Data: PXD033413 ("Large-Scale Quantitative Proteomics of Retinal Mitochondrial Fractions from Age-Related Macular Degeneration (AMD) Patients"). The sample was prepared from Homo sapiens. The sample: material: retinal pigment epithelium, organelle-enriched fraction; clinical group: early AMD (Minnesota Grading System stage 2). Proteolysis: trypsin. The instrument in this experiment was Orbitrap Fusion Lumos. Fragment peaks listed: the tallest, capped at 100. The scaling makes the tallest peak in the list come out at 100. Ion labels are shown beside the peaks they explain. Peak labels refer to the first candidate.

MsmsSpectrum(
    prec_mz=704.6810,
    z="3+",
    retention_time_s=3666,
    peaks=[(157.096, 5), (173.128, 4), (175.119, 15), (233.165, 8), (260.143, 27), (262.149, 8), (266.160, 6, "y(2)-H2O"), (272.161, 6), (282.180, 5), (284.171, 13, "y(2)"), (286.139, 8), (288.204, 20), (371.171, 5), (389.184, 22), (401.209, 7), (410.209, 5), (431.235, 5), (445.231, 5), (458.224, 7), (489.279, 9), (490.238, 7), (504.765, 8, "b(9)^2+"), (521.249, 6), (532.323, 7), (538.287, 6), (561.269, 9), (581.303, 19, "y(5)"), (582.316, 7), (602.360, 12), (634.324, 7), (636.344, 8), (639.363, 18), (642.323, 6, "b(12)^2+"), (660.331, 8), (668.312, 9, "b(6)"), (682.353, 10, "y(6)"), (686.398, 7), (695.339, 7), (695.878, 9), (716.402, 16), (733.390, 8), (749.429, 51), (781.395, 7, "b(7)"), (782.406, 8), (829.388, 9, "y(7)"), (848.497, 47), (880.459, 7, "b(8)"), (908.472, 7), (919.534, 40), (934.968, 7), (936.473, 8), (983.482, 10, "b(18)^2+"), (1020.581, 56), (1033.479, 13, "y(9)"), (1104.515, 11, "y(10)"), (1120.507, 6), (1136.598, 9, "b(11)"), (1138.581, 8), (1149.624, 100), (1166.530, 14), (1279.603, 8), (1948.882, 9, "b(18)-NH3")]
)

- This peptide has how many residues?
  Length: 19 residues.

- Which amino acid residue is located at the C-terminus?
  Lysine, i.e. K.

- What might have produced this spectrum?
  - FPSAQHLVQAGFM[Oxidation]TPAEHK | 99%